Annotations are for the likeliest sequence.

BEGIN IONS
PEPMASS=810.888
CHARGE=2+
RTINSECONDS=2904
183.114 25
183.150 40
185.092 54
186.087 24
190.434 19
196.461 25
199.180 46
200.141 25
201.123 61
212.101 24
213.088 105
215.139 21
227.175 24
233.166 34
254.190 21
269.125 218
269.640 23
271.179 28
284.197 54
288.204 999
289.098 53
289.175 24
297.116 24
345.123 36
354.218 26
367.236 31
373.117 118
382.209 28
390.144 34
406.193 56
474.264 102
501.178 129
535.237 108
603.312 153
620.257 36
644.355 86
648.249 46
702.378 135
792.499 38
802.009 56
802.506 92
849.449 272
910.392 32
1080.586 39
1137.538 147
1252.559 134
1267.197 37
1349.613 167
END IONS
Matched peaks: 288.204 = y2, 474.264 = y4, 603.312 = y5, 702.378 = y6, 849.449 = y7, 1137.538 = y9, 1252.559 = y10, 1349.613 = y11, 271.179 = y2-NH3, 185.092 = int. PD-CO, 213.088 = int. PD, 289.098 = int. C(+57.02)Q, 373.117 = int. PDC(+57.02), 501.178 = int. PDC(+57.02)Q, 535.237 = int. C(+57.02)QFV, 648.249 = int. PDC(+57.02)QF
Leading candidate: SALPDC(+57.02)QFVEADIR (prob. 95%)
PTMs: carbamidomethylation on C6 | Formula: C69H109N19O24S | Theoretical neutral mass: 1619.7614 Da | Backbone bonds with an ion: 8 of 13 | Precursor neutral mass: 1619.761 Da | Residues the ladder does not order: S1-L3, C6-Q7, A11-D12, I13-R14

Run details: The digesting enzyme was trypsin. Acquired on Q Exactive with HCD.